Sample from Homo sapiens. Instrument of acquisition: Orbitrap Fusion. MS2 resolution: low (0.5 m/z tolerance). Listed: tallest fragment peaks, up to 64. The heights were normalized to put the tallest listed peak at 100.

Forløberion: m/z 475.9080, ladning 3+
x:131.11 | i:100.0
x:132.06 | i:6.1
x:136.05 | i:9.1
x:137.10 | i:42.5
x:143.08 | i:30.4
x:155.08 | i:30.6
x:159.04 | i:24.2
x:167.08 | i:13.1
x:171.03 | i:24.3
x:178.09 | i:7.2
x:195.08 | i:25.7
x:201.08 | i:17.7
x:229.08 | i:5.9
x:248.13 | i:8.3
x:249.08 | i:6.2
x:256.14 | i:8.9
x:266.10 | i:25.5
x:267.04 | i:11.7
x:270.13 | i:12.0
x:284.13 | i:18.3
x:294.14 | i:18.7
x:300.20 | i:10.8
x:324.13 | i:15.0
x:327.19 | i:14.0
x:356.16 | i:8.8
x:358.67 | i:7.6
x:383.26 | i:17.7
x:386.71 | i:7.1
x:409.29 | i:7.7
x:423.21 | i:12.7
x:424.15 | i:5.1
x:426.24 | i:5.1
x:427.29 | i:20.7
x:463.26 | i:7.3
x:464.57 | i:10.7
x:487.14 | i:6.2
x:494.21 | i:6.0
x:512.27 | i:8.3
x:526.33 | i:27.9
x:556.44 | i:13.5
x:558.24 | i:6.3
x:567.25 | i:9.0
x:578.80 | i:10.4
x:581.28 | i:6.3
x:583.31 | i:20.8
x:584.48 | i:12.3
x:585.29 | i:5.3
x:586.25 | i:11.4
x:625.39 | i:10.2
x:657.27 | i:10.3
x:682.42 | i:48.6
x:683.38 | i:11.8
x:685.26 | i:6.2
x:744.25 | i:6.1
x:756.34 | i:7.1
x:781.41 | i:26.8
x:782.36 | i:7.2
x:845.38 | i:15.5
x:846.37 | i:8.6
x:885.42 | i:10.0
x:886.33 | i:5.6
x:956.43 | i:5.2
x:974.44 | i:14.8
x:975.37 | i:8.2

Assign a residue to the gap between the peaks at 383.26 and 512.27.
Gap: 129.01 | Match: glutamate (E) | Residue mass: 129.04

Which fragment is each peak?
155.08 (y1+ +K[Label:13C(6)15N(2)]); 284.13 (y2+ +E); 143.08 (y2++); 383.26 (y3+ +V); 512.27 (y4+ +E); 583.31 (y5+ +A); 682.42 (y6+ +V); 845.38 (y7+ +Y); 974.44 (y8+ +E); 556.44 (y9++ +H); 159.04 (b2+ +SA); 581.28 (b6+); 744.25 (b7+ +Y); 137.10 (y1-H2O+); 266.10 (y2-H2O+); 494.21 (y4-H2O+); 956.43 (y8-H2O+); 625.39 (y11-H2O++); 131.11 (a2+); 423.21 (y7++ or y11+++); 136.05 (imm Y); 683.38 (y6+ 13C); 846.37 (y7+ 13C); 975.37 (y8+ 13C)

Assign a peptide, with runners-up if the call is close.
{"SAVGHEYVAEVEK[Label:13C(6)15N(2)]": 0.99}

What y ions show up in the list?
y1, y2, y3, y4, y5, y6, y7, y8 and y9.

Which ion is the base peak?
Ion: a2+. m/z: 131.11. Corresponds to the first 2 residues (SA), charge 1+, minus CO.

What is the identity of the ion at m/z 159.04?
The ion b2+ accounts for m/z 159.04: the first 2 residues (SA), charge 1+.